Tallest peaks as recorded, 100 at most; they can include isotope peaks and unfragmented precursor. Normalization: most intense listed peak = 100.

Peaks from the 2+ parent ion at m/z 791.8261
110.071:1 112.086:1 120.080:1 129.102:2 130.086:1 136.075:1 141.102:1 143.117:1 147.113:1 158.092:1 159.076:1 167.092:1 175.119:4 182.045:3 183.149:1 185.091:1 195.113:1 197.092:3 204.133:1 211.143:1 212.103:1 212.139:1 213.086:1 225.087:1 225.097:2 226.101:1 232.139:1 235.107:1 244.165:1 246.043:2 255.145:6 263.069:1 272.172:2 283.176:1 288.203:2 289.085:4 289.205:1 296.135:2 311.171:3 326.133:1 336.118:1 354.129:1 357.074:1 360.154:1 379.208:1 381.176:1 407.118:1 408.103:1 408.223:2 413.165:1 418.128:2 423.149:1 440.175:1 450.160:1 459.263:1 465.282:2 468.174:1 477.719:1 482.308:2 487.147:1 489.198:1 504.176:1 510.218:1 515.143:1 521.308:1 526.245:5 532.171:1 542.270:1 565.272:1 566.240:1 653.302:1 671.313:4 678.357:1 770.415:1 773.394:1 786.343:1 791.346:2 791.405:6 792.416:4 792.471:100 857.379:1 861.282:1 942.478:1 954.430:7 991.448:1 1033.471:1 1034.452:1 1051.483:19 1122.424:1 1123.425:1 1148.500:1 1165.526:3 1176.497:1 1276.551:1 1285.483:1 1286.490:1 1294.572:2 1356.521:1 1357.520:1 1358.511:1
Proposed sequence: (ac)-DMENPPADEYFGR 0.99
PTMs: acetylation on the N-terminus
Species: Homo sapiens
Precursor neutral mass: 1581.638 Da
Fragment assignments:
ion	m/z
imm. R-NH3	112.086
imm. F	120.080
imm. Y	136.075
y1-NH3	158.092
y1	175.119
internal PP	195.113
internal NP	212.103
y2	232.139
b2	289.085
y3	379.208
internal PPAD	381.176
internal PADE	413.165
b3	418.128
y8++	477.719
a4	504.176
internal PPADE	510.218
b4-NH3	515.143
y9++	526.245
b4	532.171
y4	542.270
y5-H2O	653.302
y5	671.313
y6	786.343
y7	857.379
y8	954.430
y9-H2O	1033.471
y9-NH3	1034.452
y9	1051.483
y10-NH3	1148.500
y10	1165.526
y11-H2O	1276.551
y11	1294.572

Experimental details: organism=Homo sapiens. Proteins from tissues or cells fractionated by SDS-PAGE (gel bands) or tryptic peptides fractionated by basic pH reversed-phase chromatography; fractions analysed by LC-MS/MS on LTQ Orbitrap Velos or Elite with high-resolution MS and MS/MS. Recorded for this sample: clinical group: histologically normal; time: adult; material: urinary bladder; extract: SDS-PAGE gel protein fractionation; method: gel fractionation, LTQ Orbitrap Elite; fraction: 21. The peptide ions were fragmented by HCD.